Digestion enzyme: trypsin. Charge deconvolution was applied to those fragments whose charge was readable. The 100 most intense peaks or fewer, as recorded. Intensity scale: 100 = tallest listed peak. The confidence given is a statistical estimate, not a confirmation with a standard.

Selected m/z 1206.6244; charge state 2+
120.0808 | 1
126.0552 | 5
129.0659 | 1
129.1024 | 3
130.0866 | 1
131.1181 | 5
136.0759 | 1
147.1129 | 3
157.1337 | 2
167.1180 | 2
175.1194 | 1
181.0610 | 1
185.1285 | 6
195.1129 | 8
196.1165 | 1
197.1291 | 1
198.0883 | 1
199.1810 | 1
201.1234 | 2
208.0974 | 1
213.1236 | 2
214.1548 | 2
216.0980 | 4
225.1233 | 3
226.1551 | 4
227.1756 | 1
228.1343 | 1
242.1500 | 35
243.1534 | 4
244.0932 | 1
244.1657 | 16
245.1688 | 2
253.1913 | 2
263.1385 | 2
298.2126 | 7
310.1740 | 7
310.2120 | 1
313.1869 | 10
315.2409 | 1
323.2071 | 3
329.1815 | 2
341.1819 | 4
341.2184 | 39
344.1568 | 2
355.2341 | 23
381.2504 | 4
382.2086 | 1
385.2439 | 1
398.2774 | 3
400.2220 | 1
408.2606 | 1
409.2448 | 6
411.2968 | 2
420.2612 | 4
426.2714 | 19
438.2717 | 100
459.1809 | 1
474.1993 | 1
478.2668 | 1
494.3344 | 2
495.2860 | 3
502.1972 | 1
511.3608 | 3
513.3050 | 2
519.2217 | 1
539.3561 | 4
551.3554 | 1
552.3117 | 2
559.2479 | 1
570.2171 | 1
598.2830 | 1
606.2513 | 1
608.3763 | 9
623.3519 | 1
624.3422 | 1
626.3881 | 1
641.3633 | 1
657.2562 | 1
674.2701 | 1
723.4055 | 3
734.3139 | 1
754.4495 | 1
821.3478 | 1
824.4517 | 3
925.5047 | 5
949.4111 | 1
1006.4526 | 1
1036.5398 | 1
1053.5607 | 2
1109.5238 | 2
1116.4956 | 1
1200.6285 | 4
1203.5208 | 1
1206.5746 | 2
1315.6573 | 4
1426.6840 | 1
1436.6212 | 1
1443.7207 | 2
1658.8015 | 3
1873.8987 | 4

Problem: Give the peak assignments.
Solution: 147.1129 -> y1 +K, 244.1657 -> y2 +P, 341.2184 -> y3 +P, 438.2717 -> y4 +P, 551.3554 -> y5 +L, 608.3763 -> y6 +G, 723.4055 -> y7 +D, 824.4517 -> y8 +T, 925.5047 -> y9 +T, 1053.5607 -> y10 +Q, 1200.6285 -> y11 +F, 1315.6573 -> y12 +D, 1443.7207 -> y13 +Q, 1658.8015 -> y15 +SQ, 1873.8987 -> y17 +SQ, 242.1500 -> b2 +LQ, 355.2341 -> b3 +L, 426.2714 -> b4 +A, 539.3561 -> b5 +I, 626.3881 -> b6 +S, 754.4495 -> b7 +Q, 129.1024 -> y1-18, 130.0866 -> y1-17, 226.1551 -> y2-18, 323.2071 -> y3-18, 420.2612 -> y4-18, 1036.5398 -> y10-17, 1426.6840 -> y13-17, 225.1233 -> b2-17, 408.2606 -> b4-18, 409.2448 -> b4-17, 214.1548 -> a2, 398.2774 -> a4, 511.3608 -> a5, 157.1337 -> LA-28 internal, 167.1180 -> PP-28 internal, 185.1285 -> LA internal, 195.1129 -> PP internal, 198.0883 -> SQ-18 internal, 201.1234 -> IS internal, 216.0980 -> SQ internal, 244.0932 -> QD internal, 298.2126 -> LAI internal, 313.1869 -> QLA internal, 329.1815 -> ISQ internal, 344.1568 -> QSQ internal, 385.2439 -> LAIS internal, 400.2220 -> AISQ internal, 459.1809 -> SQQD internal, 519.2217 -> QQDF internal, 120.0808 -> Imm-F, 196.1165 -> PP internal isotope, 243.1534 -> b2 isotope, 245.1688 -> y2 isotope

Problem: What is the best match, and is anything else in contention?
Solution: LQLAISQSQQDFQTTDGLPPPK (confidence 0.99)

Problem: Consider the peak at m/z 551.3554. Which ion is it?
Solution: Ion y5 is the peak at m/z 551.3554: the last 5 residues (LPPPK), charge 1+.

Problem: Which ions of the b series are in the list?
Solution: b2, b3, b4, b5, b6 and b7.

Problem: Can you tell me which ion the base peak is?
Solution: The ion y4 gives the peak at m/z 438.2717; it corresponds to the last 4 residues (PPPK), charge 1+.

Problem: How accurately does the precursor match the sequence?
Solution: Computed m/z 1206.6239, giving +0.4 ppm error.